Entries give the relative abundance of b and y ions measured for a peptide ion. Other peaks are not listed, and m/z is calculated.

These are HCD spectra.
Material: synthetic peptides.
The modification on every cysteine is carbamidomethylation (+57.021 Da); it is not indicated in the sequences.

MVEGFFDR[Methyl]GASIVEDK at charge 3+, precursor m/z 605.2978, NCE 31
147.1128	10	y1
231.1162	18	b2
262.1397	18	y2
360.1588	2	b3
391.1823	9	y3
490.2508	7	y4
494.7747	5	y9²⁺
625.8224	8	y11²⁺
690.3668	2	y6
699.3566	7	y12²⁺
727.8674	41	y13²⁺
792.3887	100	y14²⁺
818.4254	1	y8
841.9229	30	y15²⁺

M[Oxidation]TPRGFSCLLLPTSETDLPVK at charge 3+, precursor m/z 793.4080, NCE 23
343.2340	2	y3
477.2020	2	b8²⁺
533.7441	12	b9²⁺
543.7875	18	y10²⁺
590.2861	21	b10²⁺
600.3295	4	y11²⁺
646.8281	10	b11²⁺
695.3545	2	b12²⁺
793.4289	100	y14²⁺
801.4352	1	y7
888.4673	2	y8
953.3968	1	b8
989.5150	1	y9
1018.4950	1	b18²⁺
1066.4808	5	b9
1086.5677	35	y10
1179.5649	7	b10
1199.6519	5	y11
1292.6489	10	b11
1312.7358	1	y12

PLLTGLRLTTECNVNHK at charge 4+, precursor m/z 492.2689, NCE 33
147.1128	40	y1
211.1441	100	b2
284.1717	25	y2
324.2282	22	b3
376.2449	5	b7²⁺
386.1819	10	y6²⁺
398.2146	45	y3
425.2758	4	b4
432.7869	7	b8²⁺
482.2973	7	b5
483.3108	14	b9²⁺
497.2831	30	y4
533.8346	8	b10²⁺
548.2825	7	y14³⁺
585.9772	10	y15³⁺
595.3813	9	b6
598.3559	20	b11²⁺
611.3260	34	y5
735.3927	5	b13²⁺
771.3963	60	y13²⁺
821.9201	81	y14²⁺
878.4622	13	y15²⁺
900.3992	6	y7
1001.4469	6	y8
1066.6619	5	b10

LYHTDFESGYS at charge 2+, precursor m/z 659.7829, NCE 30
106.0499	40	y1
269.1132	52	y2
277.1547	4	b2
389.1819	15	b6²⁺
413.1667	9	y4
414.2136	38	b3
453.7032	5	b7²⁺
515.2612	15	b4
525.7300	9	b9²⁺
630.2882	31	b5
777.3566	25	b6
906.3992	40	b7
993.4312	20	b8
1050.4528	100	b9
1213.5160	11	b10

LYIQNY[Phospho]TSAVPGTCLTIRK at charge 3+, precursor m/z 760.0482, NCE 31
147.1128	3	y1
277.1547	25	b2
303.2139	2	y2
390.2387	3	b3
395.7338	1	y6²⁺
446.2577	3	y7²⁺
474.7684	2	y8²⁺
517.3456	4	y4
523.2948	80	y9²⁺
572.8290	7	y10²⁺
630.4297	3	y5
632.3402	3	b5
651.8635	3	y12²⁺
702.3874	3	y13²⁺
790.4604	5	y6
823.9022	1	y14²⁺
875.3699	4	b6
880.9237	9	y15²⁺
891.5081	5	y7
948.5295	11	y8
1001.4950	7	y17²⁺
1045.5823	100	y9
1063.4496	3	b8
1134.4867	7	b9
1144.6506	6	y10
1215.6877	3	y11
1233.5552	2	b10
1302.7198	2	y12